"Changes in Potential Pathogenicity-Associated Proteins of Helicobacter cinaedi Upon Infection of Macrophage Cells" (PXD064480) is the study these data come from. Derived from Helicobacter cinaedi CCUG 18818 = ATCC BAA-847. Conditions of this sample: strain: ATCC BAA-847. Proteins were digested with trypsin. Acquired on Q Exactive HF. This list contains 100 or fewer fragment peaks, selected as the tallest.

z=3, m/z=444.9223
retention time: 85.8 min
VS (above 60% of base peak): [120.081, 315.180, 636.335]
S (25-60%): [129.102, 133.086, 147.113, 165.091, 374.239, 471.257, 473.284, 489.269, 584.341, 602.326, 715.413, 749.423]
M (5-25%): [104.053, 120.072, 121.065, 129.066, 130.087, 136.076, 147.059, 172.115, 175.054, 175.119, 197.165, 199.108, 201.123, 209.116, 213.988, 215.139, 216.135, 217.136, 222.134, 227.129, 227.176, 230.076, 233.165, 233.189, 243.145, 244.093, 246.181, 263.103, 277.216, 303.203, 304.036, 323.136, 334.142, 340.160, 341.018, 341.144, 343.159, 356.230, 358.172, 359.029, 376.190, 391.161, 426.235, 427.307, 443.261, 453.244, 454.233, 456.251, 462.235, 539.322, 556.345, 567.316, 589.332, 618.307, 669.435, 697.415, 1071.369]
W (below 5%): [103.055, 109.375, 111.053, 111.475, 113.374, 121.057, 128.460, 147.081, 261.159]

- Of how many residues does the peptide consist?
  It has 12 residues.

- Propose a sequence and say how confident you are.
  - KNDILLFDAGVK (prob. 99%)

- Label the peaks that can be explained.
  imm. F: 120.08
y6: 636.34
y4: 374.24
b4: 471.26
b5: 584.34
y5: 489.27
y7: 749.42
y1-H2O: 129.10
y1: 147.11
int NDI: 343.16
b3: 358.17
int DAG: 244.09
a5: 556.35
y3: 303.20
b4-NH3: 454.23
int FDAG: 391.16
y1-NH3: 130.09
b5-NH3: 567.32
b4-H2O: 453.24
a4: 443.26
b2: 243.15
b3-NH3: 341.14
b3-H2O: 340.16
y4-H2O: 356.23
int LFD: 376.19
y2: 246.18
int FDA: 334.14
b4-H2O²⁺: 227.13